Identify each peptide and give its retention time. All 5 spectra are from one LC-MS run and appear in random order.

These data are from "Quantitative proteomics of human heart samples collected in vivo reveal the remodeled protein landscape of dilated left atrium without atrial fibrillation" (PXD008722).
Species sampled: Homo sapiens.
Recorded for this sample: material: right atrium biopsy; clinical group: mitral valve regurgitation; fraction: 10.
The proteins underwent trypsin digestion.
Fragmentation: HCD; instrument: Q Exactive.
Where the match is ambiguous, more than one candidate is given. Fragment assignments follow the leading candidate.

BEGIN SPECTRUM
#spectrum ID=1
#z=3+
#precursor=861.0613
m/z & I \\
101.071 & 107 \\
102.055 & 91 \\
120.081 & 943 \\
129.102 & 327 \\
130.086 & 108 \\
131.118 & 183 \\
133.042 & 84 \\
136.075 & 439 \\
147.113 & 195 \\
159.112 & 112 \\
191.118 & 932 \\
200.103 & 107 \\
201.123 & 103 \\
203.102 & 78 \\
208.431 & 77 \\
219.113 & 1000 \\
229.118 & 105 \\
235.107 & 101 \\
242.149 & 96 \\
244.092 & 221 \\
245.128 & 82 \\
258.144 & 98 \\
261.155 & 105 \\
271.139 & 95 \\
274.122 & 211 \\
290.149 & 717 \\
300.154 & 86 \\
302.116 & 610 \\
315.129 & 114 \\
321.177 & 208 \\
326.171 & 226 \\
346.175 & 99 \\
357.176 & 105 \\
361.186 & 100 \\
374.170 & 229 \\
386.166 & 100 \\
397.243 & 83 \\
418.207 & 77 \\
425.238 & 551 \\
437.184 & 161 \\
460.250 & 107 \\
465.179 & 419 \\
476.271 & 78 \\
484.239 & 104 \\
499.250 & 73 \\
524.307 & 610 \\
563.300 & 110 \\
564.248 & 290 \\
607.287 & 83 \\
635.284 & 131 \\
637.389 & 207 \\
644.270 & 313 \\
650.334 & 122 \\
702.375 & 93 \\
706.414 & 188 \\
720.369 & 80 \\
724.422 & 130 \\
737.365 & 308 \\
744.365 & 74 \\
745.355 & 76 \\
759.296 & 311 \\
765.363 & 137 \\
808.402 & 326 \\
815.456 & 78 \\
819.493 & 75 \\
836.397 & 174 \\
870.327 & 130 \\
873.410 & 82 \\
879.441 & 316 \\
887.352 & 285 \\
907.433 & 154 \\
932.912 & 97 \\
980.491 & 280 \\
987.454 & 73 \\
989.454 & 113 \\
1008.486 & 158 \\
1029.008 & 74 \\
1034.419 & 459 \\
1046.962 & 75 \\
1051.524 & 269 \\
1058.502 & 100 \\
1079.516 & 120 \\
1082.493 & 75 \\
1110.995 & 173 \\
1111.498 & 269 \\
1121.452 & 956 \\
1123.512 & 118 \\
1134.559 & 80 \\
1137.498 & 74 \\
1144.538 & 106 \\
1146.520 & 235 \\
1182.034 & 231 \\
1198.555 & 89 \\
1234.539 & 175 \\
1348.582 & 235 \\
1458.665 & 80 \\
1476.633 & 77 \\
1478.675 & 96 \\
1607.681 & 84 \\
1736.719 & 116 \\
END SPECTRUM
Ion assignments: 101.07 is imm. Q, 102.06 is imm. E, 120.08 is imm. F, 129.10 is y1-H2O, 130.09 is y1-NH3, 133.04 is imm. C(cam), 136.08 is imm. Y, 147.11 is y1, 191.12 is a2, 200.10 is int. AAG, 201.12 is int. LS, 219.11 is b2, 229.12 is int. DI, 235.11 is int. SF, 244.09 is int. QD, 258.14 is int. KE, 271.14 is int. AAGA, 290.15 is b3, 300.15 is int. ADI, 315.13 is int. AGAD, 321.18 is y3, 357.18 is int. GADI, 361.19 is b4, 418.21 is b5, 484.24 is y4, 644.27 is y5, 759.30 is y6, 870.33 is y7-NH3, 887.35 is y7, 932.91 is y15^2+, 989.45 is y16^2+, 1034.42 is y8, 1046.96 is y17^2+, 1082.49 is y18^2+, 1111.00 is y19^2+, 1111.50 is y19^2+ M+1, 1121.45 is y9, 1146.52 is y20^2+, 1182.03 is y21^2+, 1234.54 is y10, 1348.58 is y11, 1476.63 is y12, 1607.68 is y13, 1736.72 is y14
Putative peptide: AFAAGADIKEMQNLSFQDC(+57.02)YSSK
Assignment confidence: 99%
RT (min): 57.5

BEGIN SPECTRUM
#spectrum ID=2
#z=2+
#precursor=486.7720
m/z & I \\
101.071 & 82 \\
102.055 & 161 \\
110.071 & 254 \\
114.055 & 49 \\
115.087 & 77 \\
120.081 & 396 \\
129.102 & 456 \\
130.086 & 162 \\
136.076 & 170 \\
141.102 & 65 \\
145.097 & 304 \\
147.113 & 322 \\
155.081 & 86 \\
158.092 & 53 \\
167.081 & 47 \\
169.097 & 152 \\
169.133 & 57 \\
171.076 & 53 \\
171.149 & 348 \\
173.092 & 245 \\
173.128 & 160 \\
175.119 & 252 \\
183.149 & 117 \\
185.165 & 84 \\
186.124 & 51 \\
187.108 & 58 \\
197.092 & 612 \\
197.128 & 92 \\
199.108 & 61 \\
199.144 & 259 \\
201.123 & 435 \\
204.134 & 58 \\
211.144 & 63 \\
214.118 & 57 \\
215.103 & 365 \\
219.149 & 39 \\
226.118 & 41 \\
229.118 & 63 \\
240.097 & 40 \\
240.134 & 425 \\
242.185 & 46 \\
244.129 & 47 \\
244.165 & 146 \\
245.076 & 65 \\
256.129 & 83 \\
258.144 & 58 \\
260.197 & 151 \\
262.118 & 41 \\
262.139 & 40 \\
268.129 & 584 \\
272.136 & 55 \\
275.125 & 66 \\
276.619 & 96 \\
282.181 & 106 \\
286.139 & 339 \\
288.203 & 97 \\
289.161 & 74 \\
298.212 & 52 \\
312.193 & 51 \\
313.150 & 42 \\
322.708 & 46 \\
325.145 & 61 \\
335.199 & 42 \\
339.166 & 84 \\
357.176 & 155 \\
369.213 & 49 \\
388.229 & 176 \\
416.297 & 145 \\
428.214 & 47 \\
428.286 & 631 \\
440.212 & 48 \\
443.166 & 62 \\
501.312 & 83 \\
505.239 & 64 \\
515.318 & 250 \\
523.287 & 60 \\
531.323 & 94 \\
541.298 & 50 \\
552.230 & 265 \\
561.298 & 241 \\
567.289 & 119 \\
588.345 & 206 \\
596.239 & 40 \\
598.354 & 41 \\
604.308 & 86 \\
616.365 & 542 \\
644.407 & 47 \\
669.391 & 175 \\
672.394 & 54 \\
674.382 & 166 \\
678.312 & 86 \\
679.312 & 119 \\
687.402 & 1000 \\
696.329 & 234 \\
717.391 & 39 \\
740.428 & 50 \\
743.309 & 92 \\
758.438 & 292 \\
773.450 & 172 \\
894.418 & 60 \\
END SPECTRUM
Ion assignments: 114.06 is b1, 129.10 is y1-H2O, 130.09 is y1-NH3, 147.11 is y1, 187.11 is a2, 197.09 is b2-H2O, 215.10 is b2, 226.12 is int. TAA-H2O, 242.19 is y2-H2O, 244.13 is int. TAA, 256.13 is int. SPA, 258.14 is a3, 260.20 is y2, 268.13 is b3-H2O, 282.18 is int. PAL, 286.14 is b3, 335.20 is y7-H2O^2+, 339.17 is b4-H2O, 357.18 is b4, 369.21 is int. SPAL, 428.29 is y4, 440.21 is b5-H2O, 515.32 is y5, 598.35 is y6-H2O, 616.37 is y6, 669.39 is y7-H2O, 687.40 is y7, 740.43 is y8-H2O, 758.44 is y8
Putative peptide: (+42.01)-ATAATSPALK
Assignment confidence: 99%
RT (min): 24.4

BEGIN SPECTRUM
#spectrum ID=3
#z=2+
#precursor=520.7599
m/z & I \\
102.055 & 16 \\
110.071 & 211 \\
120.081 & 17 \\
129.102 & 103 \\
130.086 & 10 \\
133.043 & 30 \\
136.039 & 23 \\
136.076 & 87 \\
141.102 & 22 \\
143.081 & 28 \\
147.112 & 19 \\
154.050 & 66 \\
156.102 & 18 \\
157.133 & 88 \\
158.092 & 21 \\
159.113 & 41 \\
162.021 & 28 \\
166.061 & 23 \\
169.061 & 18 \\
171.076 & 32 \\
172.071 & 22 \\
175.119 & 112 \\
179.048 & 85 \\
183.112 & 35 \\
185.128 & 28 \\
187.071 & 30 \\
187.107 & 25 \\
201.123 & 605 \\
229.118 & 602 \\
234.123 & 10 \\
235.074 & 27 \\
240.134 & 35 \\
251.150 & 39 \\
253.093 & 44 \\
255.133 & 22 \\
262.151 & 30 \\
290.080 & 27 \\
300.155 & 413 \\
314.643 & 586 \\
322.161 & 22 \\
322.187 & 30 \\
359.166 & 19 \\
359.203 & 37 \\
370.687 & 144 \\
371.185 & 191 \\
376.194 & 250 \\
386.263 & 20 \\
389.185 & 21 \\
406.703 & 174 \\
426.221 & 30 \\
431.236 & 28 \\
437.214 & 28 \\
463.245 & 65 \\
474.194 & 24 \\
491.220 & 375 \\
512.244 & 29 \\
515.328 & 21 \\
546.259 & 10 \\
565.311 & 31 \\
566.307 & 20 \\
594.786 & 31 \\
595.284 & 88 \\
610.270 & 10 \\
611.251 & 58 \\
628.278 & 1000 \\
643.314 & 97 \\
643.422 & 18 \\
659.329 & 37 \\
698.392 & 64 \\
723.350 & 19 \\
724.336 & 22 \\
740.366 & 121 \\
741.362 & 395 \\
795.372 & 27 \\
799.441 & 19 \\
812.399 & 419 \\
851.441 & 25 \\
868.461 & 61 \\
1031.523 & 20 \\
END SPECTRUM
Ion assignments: 110.07 is imm. H, 157.13 is int. LA-CO, 158.09 is y1-NH3, 175.12 is y1, 185.13 is int. LA, 201.12 is a2, 229.12 is b2, 251.15 is int. IH, 253.09 is int. HD, 262.15 is y2, 300.16 is b3, 314.64 is y5^2+, 322.19 is int. AIH, 359.17 is y3-NH3, 371.19 is y6^2+, 376.19 is y3, 406.70 is y7^2+, 437.21 is int. AIHD, 463.25 is y8^2+, 474.19 is y4-NH3, 491.22 is y4, 512.24 is p-NH3^2+, 610.27 is y5-H2O, 611.25 is y5-NH3, 628.28 is y5, 723.35 is y6-H2O, 724.34 is y6-NH3, 741.36 is y6, 795.37 is y7-NH3, 812.40 is y7
Putative peptide: DLAIHDNSR
Assignment confidence: 99%
RT (min): 12.1

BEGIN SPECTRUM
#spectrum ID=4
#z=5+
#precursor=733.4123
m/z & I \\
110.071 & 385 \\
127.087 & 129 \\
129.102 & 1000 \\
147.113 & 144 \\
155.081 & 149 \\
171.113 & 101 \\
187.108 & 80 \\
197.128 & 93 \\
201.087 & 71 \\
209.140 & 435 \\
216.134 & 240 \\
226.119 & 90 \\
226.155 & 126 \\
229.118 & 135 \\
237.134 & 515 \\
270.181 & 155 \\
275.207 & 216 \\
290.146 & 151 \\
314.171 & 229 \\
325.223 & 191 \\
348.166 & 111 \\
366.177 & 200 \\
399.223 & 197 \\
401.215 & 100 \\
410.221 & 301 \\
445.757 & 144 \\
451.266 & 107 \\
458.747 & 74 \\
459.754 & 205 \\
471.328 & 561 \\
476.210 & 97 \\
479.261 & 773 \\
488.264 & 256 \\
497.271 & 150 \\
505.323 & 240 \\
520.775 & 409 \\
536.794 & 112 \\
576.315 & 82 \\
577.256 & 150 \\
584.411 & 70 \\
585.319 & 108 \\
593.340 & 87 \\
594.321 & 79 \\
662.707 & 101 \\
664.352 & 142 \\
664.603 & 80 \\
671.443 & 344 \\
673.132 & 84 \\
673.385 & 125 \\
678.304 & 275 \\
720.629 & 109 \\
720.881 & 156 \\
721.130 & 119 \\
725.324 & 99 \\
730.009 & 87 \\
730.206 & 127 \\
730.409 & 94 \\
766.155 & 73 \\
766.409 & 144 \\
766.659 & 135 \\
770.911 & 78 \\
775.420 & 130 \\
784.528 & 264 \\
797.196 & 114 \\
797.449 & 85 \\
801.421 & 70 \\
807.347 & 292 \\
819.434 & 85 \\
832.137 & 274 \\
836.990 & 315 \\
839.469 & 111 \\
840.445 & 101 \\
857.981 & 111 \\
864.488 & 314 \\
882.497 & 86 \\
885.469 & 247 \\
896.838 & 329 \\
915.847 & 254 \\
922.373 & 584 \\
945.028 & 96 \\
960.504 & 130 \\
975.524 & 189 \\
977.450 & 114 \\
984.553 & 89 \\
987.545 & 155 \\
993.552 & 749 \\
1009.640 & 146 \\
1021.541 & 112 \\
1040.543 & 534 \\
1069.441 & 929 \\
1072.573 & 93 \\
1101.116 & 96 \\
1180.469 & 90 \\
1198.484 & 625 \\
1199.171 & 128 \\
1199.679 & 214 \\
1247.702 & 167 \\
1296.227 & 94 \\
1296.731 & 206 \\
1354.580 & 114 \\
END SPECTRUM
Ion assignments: 110.07 is imm. H, 127.09 is int. GP-CO, 129.10 is y1-H2O, 147.11 is y1, 155.08 is int. GP, 187.11 is int. VS, 197.13 is int. PV, 209.14 is a2, 216.13 is int. SK, 226.12 is int. PQ, 226.16 is int. PK, 229.12 is int. VE, 237.13 is b2, 275.21 is y2, 325.22 is int. PVK, 348.17 is b3-H2O, 366.18 is b3, 401.22 is b7-H2O^2+, 410.22 is b7^2+, 451.27 is a4, 459.75 is b8^2+, 471.33 is y4, 479.26 is b4, 488.26 is b9^2+, 497.27 is int. PKDVG, 505.32 is y9^2+, 536.79 is b10^2+, 576.32 is b5, 584.41 is y5, 585.32 is b11^2+, 594.32 is int. PKDVGP, 662.71 is y18^3+, 664.35 is b19^3+, 671.44 is y6, 730.01 is p-NH3^5+, 730.21 is p-NH3^5+ M+1, 730.41 is p-NH3^5+ M+2, 766.41 is b15-H2O^2+, 775.42 is b15^2+, 784.53 is y7, 801.42 is b7-H2O, 819.43 is b7, 832.14 is y23^3+, 836.99 is y15^2+, 839.47 is b16^2+, 864.49 is y24^3+, 885.47 is b25^3+, 896.84 is y25^3+, 915.85 is y26^3+, 945.03 is y17^2+, 960.50 is b27^3+, 975.52 is b9, 984.55 is y18-H2O^2+, 993.55 is y18^2+, 1009.64 is y9, 1072.57 is b10, 1101.12 is y20^2+, 1199.17 is y22^2+, 1199.68 is y22^2+ M+1, 1247.70 is y23^2+, 1296.23 is y24^2+, 1296.73 is y24^2+ M+1
Putative peptide: HVEIPKDVGPPPPVSKPSEPRPSPEPQISIPVKK
Assignment confidence: 99%
RT (min): 37.4

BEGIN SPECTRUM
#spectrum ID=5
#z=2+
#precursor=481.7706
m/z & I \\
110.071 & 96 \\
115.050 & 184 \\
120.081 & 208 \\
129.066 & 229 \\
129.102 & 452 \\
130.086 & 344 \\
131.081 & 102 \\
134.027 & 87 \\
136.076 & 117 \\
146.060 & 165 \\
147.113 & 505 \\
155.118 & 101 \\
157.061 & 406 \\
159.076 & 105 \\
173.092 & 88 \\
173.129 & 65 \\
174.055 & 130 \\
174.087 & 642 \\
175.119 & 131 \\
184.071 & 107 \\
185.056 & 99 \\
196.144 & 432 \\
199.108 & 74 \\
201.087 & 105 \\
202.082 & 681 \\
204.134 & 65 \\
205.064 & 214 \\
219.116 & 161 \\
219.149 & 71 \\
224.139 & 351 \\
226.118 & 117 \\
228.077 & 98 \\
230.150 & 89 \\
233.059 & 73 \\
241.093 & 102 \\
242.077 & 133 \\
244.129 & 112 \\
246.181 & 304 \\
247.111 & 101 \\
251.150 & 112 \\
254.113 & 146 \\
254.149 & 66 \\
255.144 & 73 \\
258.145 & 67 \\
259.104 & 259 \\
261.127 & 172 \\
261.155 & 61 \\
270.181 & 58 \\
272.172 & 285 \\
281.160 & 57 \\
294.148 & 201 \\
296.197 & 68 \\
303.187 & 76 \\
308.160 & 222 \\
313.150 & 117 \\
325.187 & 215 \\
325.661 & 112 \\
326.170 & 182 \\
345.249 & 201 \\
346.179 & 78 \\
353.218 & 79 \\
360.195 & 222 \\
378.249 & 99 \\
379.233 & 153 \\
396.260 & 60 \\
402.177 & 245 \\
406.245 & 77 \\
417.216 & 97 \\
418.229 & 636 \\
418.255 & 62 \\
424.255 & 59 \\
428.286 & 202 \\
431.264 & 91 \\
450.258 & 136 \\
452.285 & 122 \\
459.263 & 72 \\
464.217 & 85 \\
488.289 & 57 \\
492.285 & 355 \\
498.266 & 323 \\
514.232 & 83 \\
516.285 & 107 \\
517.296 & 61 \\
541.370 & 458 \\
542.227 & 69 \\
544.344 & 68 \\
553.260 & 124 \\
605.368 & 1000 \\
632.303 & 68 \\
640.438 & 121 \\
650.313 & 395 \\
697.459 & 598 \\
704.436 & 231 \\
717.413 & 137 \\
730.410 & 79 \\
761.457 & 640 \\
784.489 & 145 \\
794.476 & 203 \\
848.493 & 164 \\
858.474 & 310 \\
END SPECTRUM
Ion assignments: 129.10 is y1-H2O, 130.09 is y1-NH3, 147.11 is y1, 174.09 is a2, 184.07 is b2-H2O, 185.06 is b2-NH3, 202.08 is b2, 226.12 is int. SGV-H2O, 241.09 is b3-H2O, 242.08 is b3-NH3, 244.13 is int. SGV, 246.18 is y2, 259.10 is b3, 270.18 is int. GVL, 303.19 is y5^2+, 345.25 is y3, 346.18 is int. M(+15.99)VV, 360.20 is int. VLM(+15.99), 417.22 is int. GVLM(+15.99), 428.29 is y4-CH4SO, 459.26 is int. VLM(+15.99)V, 492.29 is y4, 541.37 is y5-CH4SO, 605.37 is y5, 640.44 is y6-CH4SO, 697.46 is y7-CH4SO, 704.44 is y6, 761.46 is y7, 784.49 is y8-CH4SO, 848.49 is y8
Putative peptide: NSGVLM(+15.99)VVK
Assignment confidence: 99%
RT (min): 23.4